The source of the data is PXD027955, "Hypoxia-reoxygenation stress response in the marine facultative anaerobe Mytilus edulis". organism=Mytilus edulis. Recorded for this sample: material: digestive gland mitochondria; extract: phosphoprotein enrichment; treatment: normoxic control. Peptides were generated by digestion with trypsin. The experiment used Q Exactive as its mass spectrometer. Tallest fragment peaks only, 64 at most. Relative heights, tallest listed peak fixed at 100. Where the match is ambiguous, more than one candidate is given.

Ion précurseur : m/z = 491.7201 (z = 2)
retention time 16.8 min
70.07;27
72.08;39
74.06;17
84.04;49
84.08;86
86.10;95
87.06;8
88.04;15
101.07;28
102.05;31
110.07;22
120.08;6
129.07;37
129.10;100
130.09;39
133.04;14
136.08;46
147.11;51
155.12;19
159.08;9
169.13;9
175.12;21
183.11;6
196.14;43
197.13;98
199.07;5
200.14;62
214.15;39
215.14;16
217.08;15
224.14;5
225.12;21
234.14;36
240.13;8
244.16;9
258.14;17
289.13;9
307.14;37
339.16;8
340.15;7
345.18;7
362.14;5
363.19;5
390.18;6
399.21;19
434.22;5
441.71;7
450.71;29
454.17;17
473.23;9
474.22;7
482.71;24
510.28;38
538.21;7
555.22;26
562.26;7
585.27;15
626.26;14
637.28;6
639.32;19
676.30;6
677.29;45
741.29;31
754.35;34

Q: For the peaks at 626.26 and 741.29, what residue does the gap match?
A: The distance between the peaks is 115.03, which fits the residue mass of aspartate (D), 115.03.

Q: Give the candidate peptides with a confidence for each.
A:
- QIDATM[+15.9949]C[+57.0215]K 99%

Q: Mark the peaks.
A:
74.06  imm T
84.04  imm Q-17
84.08  imm K-17
86.10  imm L/I
88.04  imm D
101.07  a1
129.10  y1-18
130.09  y1-17
133.04  imm C(cam)
147.11  y1
214.15  a2
224.14  b2-18
225.12  b2-17
289.13  y2-18
307.14  y2
339.16  b3-18
340.15  b3-17
362.14  y6-18(2+)
390.18  y3-64
454.17  y3
482.71  precursor-18(2+)
555.22  y4
562.26  y5-64
626.26  y5
677.29  y6-64
741.29  y6